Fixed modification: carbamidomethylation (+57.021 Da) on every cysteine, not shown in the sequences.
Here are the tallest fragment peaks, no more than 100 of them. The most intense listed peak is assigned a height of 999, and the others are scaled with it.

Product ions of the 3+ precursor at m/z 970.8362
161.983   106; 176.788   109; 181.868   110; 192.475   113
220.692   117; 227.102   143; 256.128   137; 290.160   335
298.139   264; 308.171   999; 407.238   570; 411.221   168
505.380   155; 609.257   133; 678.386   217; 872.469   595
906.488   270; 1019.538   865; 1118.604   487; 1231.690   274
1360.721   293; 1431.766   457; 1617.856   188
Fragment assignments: y(6) at 678.386, y(8) at 872.469, y(9) at 1019.538, y(10) at 1118.604, y(11) at 1231.690, y(12) at 1360.721, y(13) at 1431.766, y(15) at 1617.856, b(3) at 308.171, b(4) at 407.238, b(3)-H2O at 290.160, int(PAS) at 256.128
Hits:
1. GIHVINTPASSSESVAELVFGHLFSGVR: good
Mods: none
Matched intensity: 76%
Bonds covered: 10 of 27
Protein match: D-isomer specific 2-hydroxyacid dehydrogenase, NAD-binding (Fjoh_2461, A5FH27)
Observed mass: 2909.487 Da
Residues the ladder does not order: G1-H3, I5-E13, S14-V15, G21-H22, L23-R28

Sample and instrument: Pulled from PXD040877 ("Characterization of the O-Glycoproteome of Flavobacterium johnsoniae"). The specimen is from Flavobacterium johnsoniae UW101. Proteins were proteolysed with trypsin. For these measurements the instrument was Orbitrap Fusion Lumos.